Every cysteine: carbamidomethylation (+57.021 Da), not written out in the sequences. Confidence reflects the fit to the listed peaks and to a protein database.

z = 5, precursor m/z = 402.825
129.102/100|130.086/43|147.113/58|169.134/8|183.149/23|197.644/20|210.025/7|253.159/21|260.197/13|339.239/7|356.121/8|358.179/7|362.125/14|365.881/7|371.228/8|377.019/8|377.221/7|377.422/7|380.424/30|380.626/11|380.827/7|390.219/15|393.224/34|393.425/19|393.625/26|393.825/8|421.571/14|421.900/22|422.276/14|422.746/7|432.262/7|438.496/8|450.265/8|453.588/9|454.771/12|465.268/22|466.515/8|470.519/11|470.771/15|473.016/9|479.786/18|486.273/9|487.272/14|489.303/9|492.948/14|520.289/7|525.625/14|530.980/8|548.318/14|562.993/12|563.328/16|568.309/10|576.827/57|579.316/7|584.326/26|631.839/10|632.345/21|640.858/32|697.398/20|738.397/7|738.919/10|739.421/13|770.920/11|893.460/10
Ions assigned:
129.102  y1-H2O
130.086  y1-NH3
147.113  y1
260.197  y2
339.239  internal-KPL
358.179  internal-PLM(ox)
365.881  y9+++
371.228  y3-NH3
465.268  y12+++
479.786  y8++
486.273  internal-KPLM(ox)
489.303  y4
548.318  y9++
568.309  y10-NH3++
576.827  y10++
584.326  y15+++
632.345  y11-NH3++
640.858  y11++
697.398  y12++
738.919  y13-CH4SO++
739.421  y13-CH4SO++ isotope
770.920  y13++
Potential peptides:
* MKPLM(ox)LQGHERAITQIK (65%)
* M(ox)KPLMLQGHERAITQIK (30%)
Protein match: Eukaryotic translation initiation factor 3 subunit I (LOC113494477, A0A7E5VK21) | Position in protein: 1-17 | Species: Trichoplusia ni | Neutral mass: 2009.089 Da

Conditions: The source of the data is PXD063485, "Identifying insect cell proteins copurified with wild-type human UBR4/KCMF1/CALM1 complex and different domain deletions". The sample is from Trichoplusia ni. Sample details: strain: High Five cells; material: purified recombinant human UBR4/KCMF1/CALM1 complex with copurified insect proteins; extract: HisTrap affinity and size-exclusion purification. Cleavage enzyme: trypsin. Fragmentation: HCD; instrument: Orbitrap Exploris 480.